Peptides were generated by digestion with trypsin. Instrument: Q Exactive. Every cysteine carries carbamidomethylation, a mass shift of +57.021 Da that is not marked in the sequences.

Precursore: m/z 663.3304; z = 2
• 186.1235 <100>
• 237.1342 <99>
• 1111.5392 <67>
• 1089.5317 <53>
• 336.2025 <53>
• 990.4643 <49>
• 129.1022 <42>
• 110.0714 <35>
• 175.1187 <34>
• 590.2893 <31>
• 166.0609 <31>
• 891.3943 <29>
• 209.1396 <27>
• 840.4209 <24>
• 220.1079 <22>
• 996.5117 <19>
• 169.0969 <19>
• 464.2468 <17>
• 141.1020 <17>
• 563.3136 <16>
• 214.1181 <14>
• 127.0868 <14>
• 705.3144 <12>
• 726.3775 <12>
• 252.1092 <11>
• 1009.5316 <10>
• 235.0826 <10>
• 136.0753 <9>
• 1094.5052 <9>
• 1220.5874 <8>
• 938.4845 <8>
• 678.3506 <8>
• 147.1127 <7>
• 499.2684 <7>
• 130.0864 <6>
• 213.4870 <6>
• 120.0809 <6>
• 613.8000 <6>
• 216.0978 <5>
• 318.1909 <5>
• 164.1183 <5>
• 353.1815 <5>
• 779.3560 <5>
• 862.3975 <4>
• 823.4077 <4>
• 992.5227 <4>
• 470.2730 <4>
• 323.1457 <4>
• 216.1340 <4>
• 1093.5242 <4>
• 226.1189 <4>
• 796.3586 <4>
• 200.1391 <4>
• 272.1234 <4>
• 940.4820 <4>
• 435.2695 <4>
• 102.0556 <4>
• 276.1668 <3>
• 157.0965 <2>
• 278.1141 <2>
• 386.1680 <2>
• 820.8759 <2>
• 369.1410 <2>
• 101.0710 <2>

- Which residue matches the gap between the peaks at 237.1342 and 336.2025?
  Gap of 99.0683 observed, consistent with residue mass 99.0684 for valine (V).

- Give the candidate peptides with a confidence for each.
  VHVVWDTGQER
Reliability: 0.90

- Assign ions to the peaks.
  237.1342  b2
1089.5317  y9
336.2025  b3
990.4643  y8
110.0714  imm H
175.1187  y1
590.2893  y5
891.3943  y7
209.1396  a2
705.3144  y6
613.8000  y10 2+
318.1909  b3-H2O
435.2695  b4
102.0556  imm E
101.0710  imm Q